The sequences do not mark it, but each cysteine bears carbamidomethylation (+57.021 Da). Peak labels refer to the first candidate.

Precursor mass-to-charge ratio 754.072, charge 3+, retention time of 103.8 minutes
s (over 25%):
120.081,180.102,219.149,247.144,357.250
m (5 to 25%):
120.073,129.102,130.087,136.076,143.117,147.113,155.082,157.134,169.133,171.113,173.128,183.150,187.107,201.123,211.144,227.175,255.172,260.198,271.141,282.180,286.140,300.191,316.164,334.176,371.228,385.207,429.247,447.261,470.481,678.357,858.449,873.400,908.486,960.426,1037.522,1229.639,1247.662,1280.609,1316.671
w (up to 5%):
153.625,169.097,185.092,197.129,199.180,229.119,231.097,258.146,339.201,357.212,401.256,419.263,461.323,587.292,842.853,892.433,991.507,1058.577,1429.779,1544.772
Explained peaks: y1 +K = 147.113, y2 +I = 260.198, y3 +P = 357.250, y9 = 1058.577, y11 +GN = 1229.639, y12 +S = 1316.671, y14 +DL = 1544.772, b2 +FV = 247.144, b3 +S = 334.176, b4 +L = 447.261, y1-H2O = 129.102, y1-NH3 = 130.087, b3-H2O = 316.164, b4-H2O = 429.247, a2 = 219.149, a4 = 419.263, int. GI-CO = 143.117, int. VS-H2O = 169.097, int. GI = 171.113, int. SL-CO = 173.128, int. IP-CO = 183.150, int. VS = 187.107, int. SL = 201.123, int. IP = 211.144, int. ID = 229.119, int. EK = 258.146, int. VSL-H2O = 282.180, int. GID = 286.140, int. VSL = 300.191, int. SLVG = 357.212, int. EKI = 371.228, int. VGID = 385.207, imm F = 120.081
Peptide: FVSLVGIDLSGNDTDEKIPIK - 0.99
Modified residues: none | Formula: C101H166N24O34 | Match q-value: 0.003 | Observed mass: 2259.194 Da | Order not fixed by the main ion series: F1-V2, V5-I7, D8-L9, G11-N12, D13-I18

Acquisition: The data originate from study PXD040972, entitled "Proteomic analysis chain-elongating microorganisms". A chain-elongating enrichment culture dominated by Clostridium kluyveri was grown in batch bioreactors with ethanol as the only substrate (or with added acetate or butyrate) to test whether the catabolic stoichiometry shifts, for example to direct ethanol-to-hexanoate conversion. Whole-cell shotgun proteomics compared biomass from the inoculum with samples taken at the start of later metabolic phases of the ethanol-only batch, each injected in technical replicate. Conditions of this sample: organism: Clostridium kluyveri-dominated enrichment culture; material: cell pellet; medium: mineral medium. Enzymatic digestion was performed using trypsin. MS2 spectra: HCD, acquired on Q Exactive.